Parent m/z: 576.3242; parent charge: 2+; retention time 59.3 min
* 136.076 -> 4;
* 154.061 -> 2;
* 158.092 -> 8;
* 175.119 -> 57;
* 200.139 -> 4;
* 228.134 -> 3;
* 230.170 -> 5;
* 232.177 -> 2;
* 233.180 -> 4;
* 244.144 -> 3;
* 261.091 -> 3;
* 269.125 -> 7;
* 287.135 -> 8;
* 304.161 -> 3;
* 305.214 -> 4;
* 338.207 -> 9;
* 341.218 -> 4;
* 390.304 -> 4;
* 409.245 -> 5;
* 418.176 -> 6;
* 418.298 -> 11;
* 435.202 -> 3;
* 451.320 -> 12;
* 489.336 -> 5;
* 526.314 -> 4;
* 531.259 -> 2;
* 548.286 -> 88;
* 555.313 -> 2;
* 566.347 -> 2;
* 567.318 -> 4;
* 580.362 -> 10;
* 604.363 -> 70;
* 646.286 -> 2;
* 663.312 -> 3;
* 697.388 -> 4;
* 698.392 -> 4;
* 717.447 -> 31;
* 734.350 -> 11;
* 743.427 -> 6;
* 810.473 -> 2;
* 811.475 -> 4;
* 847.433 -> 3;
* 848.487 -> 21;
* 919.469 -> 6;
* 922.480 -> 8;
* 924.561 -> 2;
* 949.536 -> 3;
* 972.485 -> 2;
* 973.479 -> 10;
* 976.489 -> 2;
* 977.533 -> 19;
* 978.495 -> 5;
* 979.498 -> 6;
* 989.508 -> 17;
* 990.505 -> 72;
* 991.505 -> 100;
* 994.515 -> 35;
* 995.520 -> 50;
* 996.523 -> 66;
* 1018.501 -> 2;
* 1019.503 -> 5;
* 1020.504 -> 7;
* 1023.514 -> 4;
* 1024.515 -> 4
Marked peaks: 175.119 = y1 +R, 304.161 = y2 +E, 435.202 = y3 +M, 548.286 = y4 +L, 663.312 = y5 +D, 734.350 = y6 +A, 418.298 = b1 +[TMTpro]-L, 489.336 = b2 +A, 604.363 = b3 +D, 717.447 = b4 +L, 848.487 = b5 +M, 977.533 = b6 +E, 158.092 = y1-NH3, 287.135 = y2-NH3, 418.176 = y3-NH3, 531.259 = y4-NH3, 646.286 = y5-NH3, 390.304 = a1, 949.536 = a6, 567.318 = prec-H2O 2+, 261.091 = internal ME, 305.214 = intact tag
Top hit: [TMTpro]-LADLMER
Confidence: 0.99
Other candidates: -
Mods: a TMTpro tag on the N-terminus
Chemical formula: C43[13C]7H87N11[15N]2O15S
Monoisotopic mass: 1150.6341 Da
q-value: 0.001
Neutral mass: 1150.634 Da
Stretches of unproven order: none

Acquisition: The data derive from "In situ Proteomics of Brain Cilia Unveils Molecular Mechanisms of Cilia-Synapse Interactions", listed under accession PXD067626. Material from Mus musculus was analysed. Sample conditions: extract: streptavidin-enriched biotinylated proteins; fraction: fraction 4. Proteolytic enzyme: trypsin. How were the ions fragmented? By HCD.